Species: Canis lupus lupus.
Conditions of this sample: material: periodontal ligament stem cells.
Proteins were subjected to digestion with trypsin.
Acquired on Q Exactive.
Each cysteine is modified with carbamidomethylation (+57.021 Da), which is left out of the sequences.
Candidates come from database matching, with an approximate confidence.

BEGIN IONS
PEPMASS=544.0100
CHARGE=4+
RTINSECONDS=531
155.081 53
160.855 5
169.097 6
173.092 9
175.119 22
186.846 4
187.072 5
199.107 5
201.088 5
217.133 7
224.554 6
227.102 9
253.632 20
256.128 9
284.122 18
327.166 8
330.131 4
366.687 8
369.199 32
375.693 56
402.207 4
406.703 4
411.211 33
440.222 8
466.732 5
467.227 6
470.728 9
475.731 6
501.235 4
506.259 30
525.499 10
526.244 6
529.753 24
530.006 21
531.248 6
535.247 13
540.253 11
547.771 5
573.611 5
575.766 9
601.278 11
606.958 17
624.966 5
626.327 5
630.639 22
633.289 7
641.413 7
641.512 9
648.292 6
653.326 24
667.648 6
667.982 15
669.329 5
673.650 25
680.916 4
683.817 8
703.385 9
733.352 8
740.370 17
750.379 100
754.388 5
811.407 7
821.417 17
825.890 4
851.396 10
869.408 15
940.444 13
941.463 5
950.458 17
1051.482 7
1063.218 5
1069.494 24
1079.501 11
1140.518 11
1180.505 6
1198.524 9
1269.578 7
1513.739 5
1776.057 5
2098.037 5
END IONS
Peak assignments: 155.081 -> b2+, 169.097 -> int. PA, 173.092 -> int. AT, 175.119 -> y1+, 187.072 -> int. DA, 199.107 -> int. PE-CO, 201.088 -> int. EA, 227.102 -> int. PE, 253.632 -> y4++, 256.128 -> a3+, 284.122 -> b3+, 327.166 -> y5++, 330.131 -> int. AEE, 369.199 -> y3+, 375.693 -> y6++, 411.211 -> y7++, 466.732 -> y8-H2O++, 475.731 -> y8++, 506.259 -> y4+, 529.753 -> y19++++, 530.006 -> y19++++ isotope, 531.248 -> y9-H2O++, 540.253 -> y9++, 575.766 -> y10++, 606.958 -> y16+++, 630.639 -> y17+++, 633.289 -> y11++, 653.326 -> y5+, 673.650 -> y18+++, 733.352 -> y6-NH3+, 750.379 -> y6+, 821.417 -> y7+, 950.458 -> y8+, 1079.501 -> y9+
Sequence: GPEATRPAQDAEEAPFHGHR
Estimated confidence: 99%
Formula: C92H137N31O31
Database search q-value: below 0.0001
Measured neutral mass: 2172.011 Da
Residues the ladder does not order: T5-Q9, G18-H19